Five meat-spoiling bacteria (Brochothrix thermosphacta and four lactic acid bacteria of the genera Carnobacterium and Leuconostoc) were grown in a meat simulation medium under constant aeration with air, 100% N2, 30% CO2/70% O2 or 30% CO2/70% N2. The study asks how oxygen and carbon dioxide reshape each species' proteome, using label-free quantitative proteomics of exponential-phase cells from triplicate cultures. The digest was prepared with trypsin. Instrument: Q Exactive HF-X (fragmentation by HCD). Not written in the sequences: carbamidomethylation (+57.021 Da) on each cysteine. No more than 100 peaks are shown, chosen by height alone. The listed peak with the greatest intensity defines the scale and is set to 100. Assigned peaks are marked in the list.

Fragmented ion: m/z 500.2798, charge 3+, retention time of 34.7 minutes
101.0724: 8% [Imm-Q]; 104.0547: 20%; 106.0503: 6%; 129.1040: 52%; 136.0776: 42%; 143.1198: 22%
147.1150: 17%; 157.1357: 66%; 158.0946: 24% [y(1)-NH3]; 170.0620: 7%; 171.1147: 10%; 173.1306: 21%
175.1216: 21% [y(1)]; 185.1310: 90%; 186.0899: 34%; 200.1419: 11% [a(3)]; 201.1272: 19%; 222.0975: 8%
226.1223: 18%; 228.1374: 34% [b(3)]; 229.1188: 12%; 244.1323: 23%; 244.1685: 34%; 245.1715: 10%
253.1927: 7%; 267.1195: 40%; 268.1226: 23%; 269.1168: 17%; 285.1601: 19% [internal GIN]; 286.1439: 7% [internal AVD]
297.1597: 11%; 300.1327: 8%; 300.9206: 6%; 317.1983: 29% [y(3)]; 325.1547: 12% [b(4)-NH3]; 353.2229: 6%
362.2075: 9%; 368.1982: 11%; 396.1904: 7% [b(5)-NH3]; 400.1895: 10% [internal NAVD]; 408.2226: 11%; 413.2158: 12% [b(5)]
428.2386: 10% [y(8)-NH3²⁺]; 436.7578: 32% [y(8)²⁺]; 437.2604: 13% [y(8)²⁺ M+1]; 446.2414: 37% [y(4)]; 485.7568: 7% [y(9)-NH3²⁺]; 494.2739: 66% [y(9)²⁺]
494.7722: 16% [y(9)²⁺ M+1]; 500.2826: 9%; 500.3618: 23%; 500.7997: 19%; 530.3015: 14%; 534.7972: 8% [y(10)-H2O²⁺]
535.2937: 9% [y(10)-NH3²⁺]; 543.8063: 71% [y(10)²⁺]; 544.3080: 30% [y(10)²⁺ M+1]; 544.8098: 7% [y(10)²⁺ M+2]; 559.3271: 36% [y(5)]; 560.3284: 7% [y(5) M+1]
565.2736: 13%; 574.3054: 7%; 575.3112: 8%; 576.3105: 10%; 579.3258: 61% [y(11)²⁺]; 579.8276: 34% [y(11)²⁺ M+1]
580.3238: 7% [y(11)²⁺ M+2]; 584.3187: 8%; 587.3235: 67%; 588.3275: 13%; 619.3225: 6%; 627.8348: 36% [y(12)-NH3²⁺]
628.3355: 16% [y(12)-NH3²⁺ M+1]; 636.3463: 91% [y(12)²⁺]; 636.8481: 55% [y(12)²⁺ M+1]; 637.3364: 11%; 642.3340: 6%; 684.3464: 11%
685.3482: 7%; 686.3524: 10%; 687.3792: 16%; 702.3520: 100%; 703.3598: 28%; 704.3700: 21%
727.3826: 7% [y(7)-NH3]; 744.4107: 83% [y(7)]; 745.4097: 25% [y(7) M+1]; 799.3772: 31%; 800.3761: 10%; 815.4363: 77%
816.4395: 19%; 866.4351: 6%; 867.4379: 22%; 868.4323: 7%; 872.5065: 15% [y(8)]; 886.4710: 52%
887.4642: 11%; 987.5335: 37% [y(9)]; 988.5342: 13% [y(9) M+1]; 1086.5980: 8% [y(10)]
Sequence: GGINAVDKGQLEAAR (0.99)
Elemental formula: C62H107N21O22; Monoisotopic mass: 1497.7900 Da; Cleavages seen: 10 of 14; Source protein: Amino acid ABC transporter substrate-binding protein/permease (RAK27_02840, A0AAW9K1D5); Taxon: Carnobacterium maltaromaticum; Measured neutral mass: 1497.818 Da